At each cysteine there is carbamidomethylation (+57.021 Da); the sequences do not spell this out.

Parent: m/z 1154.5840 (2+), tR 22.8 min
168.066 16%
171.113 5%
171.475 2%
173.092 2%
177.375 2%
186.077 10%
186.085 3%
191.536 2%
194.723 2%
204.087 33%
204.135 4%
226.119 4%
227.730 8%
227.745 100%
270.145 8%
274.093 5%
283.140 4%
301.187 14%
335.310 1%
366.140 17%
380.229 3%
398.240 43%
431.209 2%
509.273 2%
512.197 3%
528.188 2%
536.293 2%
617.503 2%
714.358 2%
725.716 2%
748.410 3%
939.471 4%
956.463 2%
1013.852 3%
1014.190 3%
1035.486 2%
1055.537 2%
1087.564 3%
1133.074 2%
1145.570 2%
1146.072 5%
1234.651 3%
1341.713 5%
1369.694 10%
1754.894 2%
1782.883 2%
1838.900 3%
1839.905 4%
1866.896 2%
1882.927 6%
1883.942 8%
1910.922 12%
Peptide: TPPQRPAPQGGPGQPQGMQPPGK (confidence 90%)
Mods: none
Formula: C99H158N32O30S
Theoretical neutral mass: 2307.1542 Da
Error: -0.3 ppm
Intensity explained: 35%
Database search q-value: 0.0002
Observed mass: 2307.153 Da
Order not fixed by the main ion series: T1-P2, P3-A7, P8-G11, P12-Q14, P15-Q16, G17-M18, G22-K23
Identified fragments:
168.066 16% <?>
171.113 5% <a2+>
171.475 2% <?>
173.092 2% <?>
177.375 2% <?>
186.077 10% <?>
186.085 3% <?>
191.536 2% <?>
194.723 2% <?>
204.087 33% <?>
204.135 4% <y2+>
226.119 4% <?>
227.730 8% <?>
227.745 100% <?>
270.145 8% <?>
274.093 5% <?>
283.140 4% <int. PQG>
301.187 14% <y3+>
335.310 1% <?>
366.140 17% <?>
380.229 3% <y4-H2O+>
398.240 43% <y4+>
431.209 2% <?>
509.273 2% <y5-NH3+>
512.197 3% <?>
528.188 2% <?>
536.293 2% <?>
617.503 2% <?>
714.358 2% <y7+>
725.716 2% <?>
748.410 3% <b7+>
939.471 4% <y9+>
956.463 2% <?>
1013.852 3% <?>
1014.190 3% <?>
1035.486 2% <?>
1055.537 2% <y21++>
1087.564 3% <b11+>
1133.074 2% <?>
1145.570 2% <precursor-H2O++>
1146.072 5% <precursor-NH3++>
1234.651 3% <?>
1341.713 5% <?>
1369.694 10% <b14+>
1754.894 2% <?>
1782.883 2% <b18+>
1838.900 3% <?>
1839.905 4% <?>
1866.896 2% <?>
1882.927 6% <a19+>
1883.942 8% <a19+ 13C>
1910.922 12% <b19+>

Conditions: enzyme=trypsin. Precursor fragmentation: HCD.